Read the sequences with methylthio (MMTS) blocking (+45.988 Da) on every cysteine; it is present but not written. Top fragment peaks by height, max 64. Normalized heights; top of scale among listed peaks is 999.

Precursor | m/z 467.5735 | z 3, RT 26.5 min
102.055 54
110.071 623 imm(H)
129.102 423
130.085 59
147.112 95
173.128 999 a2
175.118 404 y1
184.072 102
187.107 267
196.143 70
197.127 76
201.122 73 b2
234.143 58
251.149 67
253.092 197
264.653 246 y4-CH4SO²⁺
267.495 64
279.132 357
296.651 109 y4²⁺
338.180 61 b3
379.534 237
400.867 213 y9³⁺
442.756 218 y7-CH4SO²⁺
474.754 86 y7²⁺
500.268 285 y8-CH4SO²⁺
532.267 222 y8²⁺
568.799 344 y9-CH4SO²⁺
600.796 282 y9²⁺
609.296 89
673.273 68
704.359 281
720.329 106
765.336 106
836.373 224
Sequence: SIHDKLDNM[Oxidation]RR (prob. 0.99)
Mods: oxidation on M9; Elemental formula: C56H97N21O19S; Calculated mass: 1399.6990 Da; Bond coverage: 5 of 10; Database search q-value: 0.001; From protein: Vacuolar transporter chaperone 3 complex subunit 3 (VTC3, Q02725); Protein's organism: Saccharomyces cerevisiae; Residues the ladder does not order: S1-I2, K5-D7, N8-R10

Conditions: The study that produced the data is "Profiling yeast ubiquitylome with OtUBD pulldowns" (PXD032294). The sample was obtained from Saccharomyces cerevisiae. Sample conditions: material: whole cell lysate, affinity pulldown eluate; medium: YPD; time: mid-exponential phase. Digestion of the proteins employed trypsin. Instrument for these spectra: Q Exactive.